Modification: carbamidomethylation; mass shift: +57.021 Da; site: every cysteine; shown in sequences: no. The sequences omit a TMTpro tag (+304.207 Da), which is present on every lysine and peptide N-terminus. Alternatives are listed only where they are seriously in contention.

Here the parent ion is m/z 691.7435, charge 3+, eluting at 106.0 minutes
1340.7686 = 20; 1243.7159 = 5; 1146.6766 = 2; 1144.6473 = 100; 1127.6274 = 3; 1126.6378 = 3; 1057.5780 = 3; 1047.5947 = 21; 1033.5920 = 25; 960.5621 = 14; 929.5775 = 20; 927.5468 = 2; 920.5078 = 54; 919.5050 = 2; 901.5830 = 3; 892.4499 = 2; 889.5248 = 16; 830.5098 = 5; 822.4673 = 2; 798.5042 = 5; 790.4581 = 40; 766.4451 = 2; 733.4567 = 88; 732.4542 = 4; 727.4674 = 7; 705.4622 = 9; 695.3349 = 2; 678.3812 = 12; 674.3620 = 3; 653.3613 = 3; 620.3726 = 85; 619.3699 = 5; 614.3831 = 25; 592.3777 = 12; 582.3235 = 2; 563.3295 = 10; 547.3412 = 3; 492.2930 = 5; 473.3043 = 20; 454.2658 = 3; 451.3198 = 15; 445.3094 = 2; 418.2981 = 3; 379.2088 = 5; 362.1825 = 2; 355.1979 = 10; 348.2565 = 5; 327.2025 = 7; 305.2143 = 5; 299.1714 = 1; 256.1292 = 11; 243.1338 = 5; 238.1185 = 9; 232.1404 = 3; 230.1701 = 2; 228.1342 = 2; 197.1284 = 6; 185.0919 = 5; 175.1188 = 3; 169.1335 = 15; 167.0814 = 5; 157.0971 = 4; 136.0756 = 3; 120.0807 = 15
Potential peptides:
- LEMLEIIEAIYK, almost certain
Modified residues: only the fixed ones | Molecular formula: C84[13C]14H163N15[15N]4O26S | Calculated monoisotopic mass: 2072.2088 Da | Precursor error: -0.1 ppm | Matched intensity: 21% | Bond coverage: 10 of 11 | Stretches of unproven order: L4-E5
Matched peaks:
1340.7686 = 20 (unknown); 1243.7159 = 5 (unknown); 1146.6766 = 2 (b_7+); 1144.6473 = 100 (unknown); 1127.6274 = 3 (unknown); 1126.6378 = 3 (unknown); 1057.5780 = 3 (unknown); 1047.5947 = 21 (unknown); 1033.5920 = 25 (b_6+); 960.5621 = 14 (unknown); 929.5775 = 20 (unknown); 927.5468 = 2 (y_5+); 920.5078 = 54 (b_5+); 919.5050 = 2 (unknown); 901.5830 = 3 (unknown); 892.4499 = 2 (unknown); 889.5248 = 16 (unknown); 830.5098 = 5 (unknown); 822.4673 = 2 (unknown); 798.5042 = 5 (y_4+); 790.4581 = 40 (unknown); 766.4451 = 2 (unknown); 733.4567 = 88 (unknown); 732.4542 = 4 (unknown); 727.4674 = 7 (y_3+); 705.4622 = 9 (unknown); 695.3349 = 2 (unknown); 678.3812 = 12 (b_3+); 674.3620 = 3 (unknown); 653.3613 = 3 (unknown); 620.3726 = 85 (unknown); 619.3699 = 5 (unknown); 614.3831 = 25 (y_2+); 592.3777 = 12 (unknown); 582.3235 = 2 (unknown); 563.3295 = 10 (unknown); 547.3412 = 3 (b_2+); 492.2930 = 5 (unknown); 473.3043 = 20 (unknown); 454.2658 = 3 (unknown); 451.3198 = 15 (y_1+); 445.3094 = 2 (unknown); 418.2981 = 3 (b_1+); 379.2088 = 5 (unknown); 362.1825 = 2 (unknown); 355.1979 = 10 (unknown); 348.2565 = 5 (unknown); 327.2025 = 7 (unknown); 305.2143 = 5 (intact tag); 299.1714 = 1 (unknown); 256.1292 = 11 (unknown); 243.1338 = 5 (unknown); 238.1185 = 9 (unknown); 232.1404 = 3 (unknown); 230.1701 = 2 (unknown); 228.1342 = 2 (unknown); 197.1284 = 6 (unknown); 185.0919 = 5 (unknown); 175.1188 = 3 (unknown); 169.1335 = 15 (unknown); 167.0814 = 5 (unknown); 157.0971 = 4 (unknown); 136.0756 = 3 (immonium Y); 120.0807 = 15 (unknown)
Looks chimeric with: PAFIPVPSAVVQAIFGR/3 at m/z 691.74, with y_1+ 175.1188, y_2+ 232.1404, y_3+ 379.2088, b_2+ 473.3043, y_4+ 492.2930, y_5+ 563.3295, b_3+ 620.3726, b_4+ 733.4567, y_7+ 790.4581, b_5+ 830.5098, y_8+ 889.5248, b_6+ 929.5775, y_9+ 960.5621, y_10+ 1047.5947, y_11+ 1144.6473, y_12+ 1243.7159, y_13+ 1340.7686

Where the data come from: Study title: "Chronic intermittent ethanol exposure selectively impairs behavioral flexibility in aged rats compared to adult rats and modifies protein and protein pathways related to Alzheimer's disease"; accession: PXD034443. The sample was obtained from Rattus norvegicus. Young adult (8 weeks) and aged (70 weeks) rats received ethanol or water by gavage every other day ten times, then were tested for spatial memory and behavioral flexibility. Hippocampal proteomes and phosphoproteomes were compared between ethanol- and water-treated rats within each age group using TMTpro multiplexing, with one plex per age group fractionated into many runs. The protease used was trypsin. The mass spectrometer was Q Exactive HF.